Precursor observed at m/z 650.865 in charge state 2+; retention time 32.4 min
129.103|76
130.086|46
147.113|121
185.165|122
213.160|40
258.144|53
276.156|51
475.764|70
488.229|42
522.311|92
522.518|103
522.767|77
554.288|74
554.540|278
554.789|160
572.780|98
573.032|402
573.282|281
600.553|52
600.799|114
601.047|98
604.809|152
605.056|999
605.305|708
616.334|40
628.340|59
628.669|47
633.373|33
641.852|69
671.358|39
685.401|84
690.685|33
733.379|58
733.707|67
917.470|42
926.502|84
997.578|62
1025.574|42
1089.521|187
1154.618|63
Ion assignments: y1+ +K = 147.113; y2+ +E = 276.156; y6+ = 616.334; b7+ = 685.401; b10+ +PSG = 926.502; b11+ +V = 1025.574; b12+ +E = 1154.618; y1-H2O+ = 129.103; y1-NH3+ = 130.086; y2-H2O+ = 258.144; a11+ = 997.578
Candidates, best first:
- SSRAVIAPSGVEK - good
Chemical formula: C55H97N17O19
Calculated monoisotopic mass: 1299.7147 Da
Share of listed intensity explained: 14%
Source protein: NADH dehydrogenase [ubiquinone] 1 beta subcomplex subunit 11, mitochondrial (Ndufb11, O09111)
Residues: 31-43
Protein's organism: Mus musculus
Neutral mass: 1299.715 Da
Cleavage: one end was not made by the enzyme
Residues the ladder does not order: S1-A7, P8-G10

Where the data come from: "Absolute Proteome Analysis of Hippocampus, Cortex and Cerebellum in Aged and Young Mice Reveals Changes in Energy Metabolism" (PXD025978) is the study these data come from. The origin of the sample is Mus musculus. Proteins were cut into peptides with trypsin. The peptide ions were fragmented by HCD; the mass spectrometer was Q Exactive HF.